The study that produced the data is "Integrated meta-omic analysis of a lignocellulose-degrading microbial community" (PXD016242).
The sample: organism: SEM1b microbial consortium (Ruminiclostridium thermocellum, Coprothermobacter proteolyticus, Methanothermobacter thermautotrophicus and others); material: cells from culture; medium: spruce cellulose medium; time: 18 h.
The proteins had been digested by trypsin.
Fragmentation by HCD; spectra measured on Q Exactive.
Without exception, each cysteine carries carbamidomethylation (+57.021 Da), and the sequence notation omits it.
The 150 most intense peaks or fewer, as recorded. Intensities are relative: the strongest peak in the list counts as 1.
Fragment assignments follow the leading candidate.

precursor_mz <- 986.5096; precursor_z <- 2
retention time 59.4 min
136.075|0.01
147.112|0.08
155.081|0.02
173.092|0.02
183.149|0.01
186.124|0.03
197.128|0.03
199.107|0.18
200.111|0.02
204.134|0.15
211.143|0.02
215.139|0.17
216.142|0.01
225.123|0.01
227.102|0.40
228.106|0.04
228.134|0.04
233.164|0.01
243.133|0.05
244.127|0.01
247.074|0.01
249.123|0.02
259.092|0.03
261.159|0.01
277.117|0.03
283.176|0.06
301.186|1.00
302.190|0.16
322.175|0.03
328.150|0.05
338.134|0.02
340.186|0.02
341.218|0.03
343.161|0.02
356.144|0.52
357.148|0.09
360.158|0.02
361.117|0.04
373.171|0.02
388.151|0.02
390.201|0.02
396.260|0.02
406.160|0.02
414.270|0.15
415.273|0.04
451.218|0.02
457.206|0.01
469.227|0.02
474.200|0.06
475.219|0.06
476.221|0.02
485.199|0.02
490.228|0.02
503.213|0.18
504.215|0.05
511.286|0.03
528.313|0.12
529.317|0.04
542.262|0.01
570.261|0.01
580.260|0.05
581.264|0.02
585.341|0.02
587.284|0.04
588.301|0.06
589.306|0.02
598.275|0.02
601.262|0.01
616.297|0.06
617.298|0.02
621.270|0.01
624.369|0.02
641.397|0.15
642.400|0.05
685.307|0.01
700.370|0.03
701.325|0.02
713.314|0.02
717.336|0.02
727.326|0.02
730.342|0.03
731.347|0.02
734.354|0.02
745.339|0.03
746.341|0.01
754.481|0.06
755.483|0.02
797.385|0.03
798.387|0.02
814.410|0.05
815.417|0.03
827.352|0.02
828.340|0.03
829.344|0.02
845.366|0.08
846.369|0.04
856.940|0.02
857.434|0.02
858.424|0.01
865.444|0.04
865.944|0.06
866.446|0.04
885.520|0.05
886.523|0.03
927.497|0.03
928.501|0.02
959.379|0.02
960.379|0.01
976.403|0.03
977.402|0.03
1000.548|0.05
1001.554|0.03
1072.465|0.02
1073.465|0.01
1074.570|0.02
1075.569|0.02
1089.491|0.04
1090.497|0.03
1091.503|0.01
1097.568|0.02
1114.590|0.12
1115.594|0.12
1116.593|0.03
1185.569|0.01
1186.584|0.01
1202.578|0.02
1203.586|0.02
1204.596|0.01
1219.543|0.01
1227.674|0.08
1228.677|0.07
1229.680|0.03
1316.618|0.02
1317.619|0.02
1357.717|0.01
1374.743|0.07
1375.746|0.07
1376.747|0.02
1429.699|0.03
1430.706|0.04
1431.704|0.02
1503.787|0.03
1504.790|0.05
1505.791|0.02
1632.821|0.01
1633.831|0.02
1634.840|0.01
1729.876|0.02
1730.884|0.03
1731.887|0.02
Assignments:
- y3, 301.186
- internal-PEE, 356.144
- internal-PE, 227.102
- internal-PE-28, 199.107
- internal-PEEF, 503.213
- a2, 215.139
- y3+i, 302.190
- y6, 641.397
- y4, 414.270
- y2, 204.134
- y10+i, 1115.594
- y5, 528.313
- y10, 1114.590
- internal-PEE+i, 357.148
- y1, 147.112
- y11, 1227.674
- y11+i, 1228.677
- y12+i, 1375.746
- y12, 1374.743
- internal-PEEFL, 616.297
- y3-18, 283.176
- y7, 754.481
- internal-LNDM, 474.200
- y15^2+i, 865.944
- y13+i, 1504.790
- y6+i, 642.400
- y8, 885.520
- b2, 243.133
- internal-PEEF+i, 504.215
- y9, 1000.548
- b5-18, 580.260
- internal-LN, 228.134
- internal-NDM, 361.117
- y15^2, 865.444
- y5+i, 529.317
- y15^2+2i, 866.446
- internal-PE+i, 228.106
- y4+i, 415.273
- y9+i, 1001.554
- y5-17, 511.286
- internal-ILN, 341.218
- y13, 1503.787
- internal-EE, 259.092
- y8+i, 886.523
- y15+i, 1730.884
- y11+2i, 1229.680
- b6, 745.339
- y10+2i, 1116.593
- internal-EF, 277.117
- internal-PEEFLN, 730.342
- y2-18, 186.124
- b3-18, 322.175
- internal-EEF, 406.160
- y12+2i, 1376.747
- b4-18, 451.218
- y7+i, 755.483
- internal-PEE-18, 338.134
- y14+i, 1633.831
- internal-PEEFL+i, 617.298
- internal-DMI, 360.158
- b4, 469.227
- b6-18, 727.326
- y15+2i, 1731.887
- internal-PE-28+i, 200.111
- internal-PG, 155.081
- internal-LND, 343.161
- b5-18+i, 581.264
- y10-17, 1097.568
- b5, 598.275
- internal-EEF-18, 388.151
- internal-EFL, 390.201
- internal-LP, 211.143
- y6-17, 624.369
- internal-PEEFLN+i, 731.347
- y15, 1729.876
- internal-EF-28, 249.123
- y13+2i, 1505.791
- y4-18, 396.260
- internal-FLND, 490.228
- b3, 340.186
- b6+i, 746.341
- b7, 858.424
- internal-LP-28, 183.149
- a2+i, 216.142
- internal-FL-28, 233.164
- internal-DM, 247.074
- internal-FL, 261.159
- y12-17, 1357.717
- b2-18, 225.123
- y14, 1632.821
- y14+2i, 1634.840
ID: ELPEEFLNDMILNLPGK
Est. probability: 99%
Chemical formula: C89H142N20O28S | Bonds covered: 15 of 16 | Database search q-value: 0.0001 | Species: Acetivibrio thermocellus | Measured neutral mass: 1971.005 Da | Order not fixed by the main ion series: E1-L2